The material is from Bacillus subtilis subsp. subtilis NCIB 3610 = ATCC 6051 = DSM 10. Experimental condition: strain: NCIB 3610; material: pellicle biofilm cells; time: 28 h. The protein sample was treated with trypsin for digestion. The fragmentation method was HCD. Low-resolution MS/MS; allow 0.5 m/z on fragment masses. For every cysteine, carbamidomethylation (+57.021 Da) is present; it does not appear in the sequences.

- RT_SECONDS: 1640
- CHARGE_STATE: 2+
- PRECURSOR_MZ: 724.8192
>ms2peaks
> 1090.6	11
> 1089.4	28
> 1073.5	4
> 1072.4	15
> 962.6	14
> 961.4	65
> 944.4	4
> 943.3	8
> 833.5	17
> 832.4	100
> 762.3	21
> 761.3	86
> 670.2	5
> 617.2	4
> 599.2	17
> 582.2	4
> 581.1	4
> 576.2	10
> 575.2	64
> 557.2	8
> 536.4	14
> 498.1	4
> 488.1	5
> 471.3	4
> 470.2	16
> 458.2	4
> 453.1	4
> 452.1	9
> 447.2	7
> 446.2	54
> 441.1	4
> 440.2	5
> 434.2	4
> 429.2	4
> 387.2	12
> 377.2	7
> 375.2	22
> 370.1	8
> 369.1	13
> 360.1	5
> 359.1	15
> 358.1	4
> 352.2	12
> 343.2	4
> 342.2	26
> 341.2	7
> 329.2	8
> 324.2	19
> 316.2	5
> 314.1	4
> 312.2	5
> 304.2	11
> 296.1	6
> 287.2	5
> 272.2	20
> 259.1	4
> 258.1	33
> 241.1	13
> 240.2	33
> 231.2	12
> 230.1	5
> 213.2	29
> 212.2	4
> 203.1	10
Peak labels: y2 +ER 304.2 | y3 +A 375.2 | y4 +A 446.2 | y5 +E 575.2 | y6 +W 761.3 | y7 +A 832.4 | y8 +E 961.4 | y9 +Q 1089.4 | b2 +ET 231.2 | b3 +E 360.1 | b4 +Q 488.1 | b5 +E 617.2 | y2-NH3 287.2 | y3-NH3 358.1 | y4-NH3 429.2 | y5-H2O 557.2 | y8-H2O 943.3 | y9-NH3 1072.4 | y9-H2O²⁺ 536.4 | b2-H2O 213.2 | b3-H2O 342.2 | b4-H2O 470.2 | b5-H2O 599.2 | b6-H2O 670.2 | a2 203.1 | y4+i 447.2 | y5+i 576.2 | y6+i 762.3 | y7+i 833.5 | y8+i 962.6 | y9-NH3+i 1073.5 | y9+i 1090.6
Candidate: ETEQEAWEAAER
P(correct): 99%
Backbone bonds with an ion: 9 of 11 | Protein match: Alkanesulfonate monooxygenase (ssuD, P40402) | Organism: Bacillus subtilis | Observed mass: 1447.624 Da | Order not shown by the fragments: E1-T2, E11-R12